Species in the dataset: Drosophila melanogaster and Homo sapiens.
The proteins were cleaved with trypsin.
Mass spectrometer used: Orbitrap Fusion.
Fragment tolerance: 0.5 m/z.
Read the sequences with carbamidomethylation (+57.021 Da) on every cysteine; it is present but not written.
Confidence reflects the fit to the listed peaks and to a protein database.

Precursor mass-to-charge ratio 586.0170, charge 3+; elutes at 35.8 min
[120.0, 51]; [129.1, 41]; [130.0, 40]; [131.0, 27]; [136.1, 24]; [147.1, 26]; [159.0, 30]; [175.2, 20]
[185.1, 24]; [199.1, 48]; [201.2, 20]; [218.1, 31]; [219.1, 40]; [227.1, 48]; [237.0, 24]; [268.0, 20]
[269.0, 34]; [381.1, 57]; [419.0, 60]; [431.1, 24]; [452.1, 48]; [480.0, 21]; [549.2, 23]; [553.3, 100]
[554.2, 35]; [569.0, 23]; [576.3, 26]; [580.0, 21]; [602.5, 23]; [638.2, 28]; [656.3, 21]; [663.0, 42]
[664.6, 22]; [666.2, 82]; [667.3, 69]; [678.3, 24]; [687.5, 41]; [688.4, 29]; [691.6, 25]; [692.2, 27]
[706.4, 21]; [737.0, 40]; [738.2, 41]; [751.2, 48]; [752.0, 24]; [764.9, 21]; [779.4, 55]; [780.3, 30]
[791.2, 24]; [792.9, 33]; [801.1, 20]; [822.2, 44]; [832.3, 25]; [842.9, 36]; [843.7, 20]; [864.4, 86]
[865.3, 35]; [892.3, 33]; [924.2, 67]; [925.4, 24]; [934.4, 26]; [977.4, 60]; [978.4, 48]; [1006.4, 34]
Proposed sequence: ASQLTHLLLLLTAYAK
Assignment confidence: very high
PTMs: none; Formula: C82H138N20O22; Calculated monoisotopic mass: 1755.0295 Da; Mass error: -0.2 ppm; Matched intensity: 43%; Backbone bonds with an ion: 12 of 15; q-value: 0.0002; Source protein: HEAT repeat-containing protein 1 homolog (Heatr1, Q9VM75); Residues: 699-714; Observed mass: 1755.029 Da
Peaks accounted for:
y1: 147.1
y2: 218.1
y3: 381.1
y4: 452.1
y5: 553.3
y6: 666.2
y7: 779.4
y8: 892.3
y15²⁺: 842.9
b2: 159.0
b6: 638.2
b7: 751.2
b8: 864.4
b9: 977.4
b11²⁺: 602.5
b3-H2O: 269.0
p-H2O³⁺: 580.0
immonium Y: 136.1
y5 isotope: 554.2
b7 isotope: 752.0
y7 isotope: 780.3
b8 isotope: 865.3
b9 isotope: 978.4